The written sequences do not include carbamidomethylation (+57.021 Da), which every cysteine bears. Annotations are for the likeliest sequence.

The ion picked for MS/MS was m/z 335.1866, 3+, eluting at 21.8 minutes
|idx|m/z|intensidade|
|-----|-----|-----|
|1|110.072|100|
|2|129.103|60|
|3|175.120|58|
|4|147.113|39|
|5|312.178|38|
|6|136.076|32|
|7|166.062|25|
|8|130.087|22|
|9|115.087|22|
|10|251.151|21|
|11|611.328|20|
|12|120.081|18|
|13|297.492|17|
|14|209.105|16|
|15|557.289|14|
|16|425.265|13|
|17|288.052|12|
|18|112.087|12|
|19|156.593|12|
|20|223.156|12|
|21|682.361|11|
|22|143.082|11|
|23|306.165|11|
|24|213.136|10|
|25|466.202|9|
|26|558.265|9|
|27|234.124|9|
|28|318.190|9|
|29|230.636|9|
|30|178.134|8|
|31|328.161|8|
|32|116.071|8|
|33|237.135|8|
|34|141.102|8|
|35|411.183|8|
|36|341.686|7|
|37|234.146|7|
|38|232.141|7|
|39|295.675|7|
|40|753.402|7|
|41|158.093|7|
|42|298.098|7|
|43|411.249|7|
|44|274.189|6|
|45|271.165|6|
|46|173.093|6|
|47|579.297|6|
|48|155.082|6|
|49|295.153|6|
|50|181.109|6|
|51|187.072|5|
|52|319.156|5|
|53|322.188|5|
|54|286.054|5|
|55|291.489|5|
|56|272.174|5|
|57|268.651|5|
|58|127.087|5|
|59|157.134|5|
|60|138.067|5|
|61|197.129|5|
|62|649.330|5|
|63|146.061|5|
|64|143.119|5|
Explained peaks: 110.072 [H immonium], 175.120 [y1], 312.178 [y2], 115.087 [internal AA-CO], 251.151 [b2], 611.328 [y5], 297.492 [y8+++], 209.105 [internal HA], 425.265 [y3], 112.087 [R-NH3 immonium], 156.593 [y2++], 223.156 [a2], 682.361 [y6], 143.082 [internal AA], 306.165 [y5++], 213.136 [y3++], 341.686 [y6++], 753.402 [y7], 158.093 [y1-NH3], 295.153 [y2-NH3], 181.109 [internal HA-CO], 187.072 [internal GE], 322.188 [b3], 268.651 [y4-H2O++]
Leading candidate: LHAAGEIHR
Assignment confidence: 99%
Monoisotopic mass: 1002.5359 Da; Precursor error: +2.0 ppm; Intensity explained: 50%; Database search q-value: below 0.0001; Precursor neutral mass: 1002.538 Da; Order taken from the database: G5-E6

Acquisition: The origin of the sample is Bombyx mori. The sample: material: whole animal; time: pupa, day 3 post-pupation; stage: pupa. The proteins underwent trypsin digestion. Mass spectrometer: Orbitrap Exploris 480. Fragmentation method: HCD.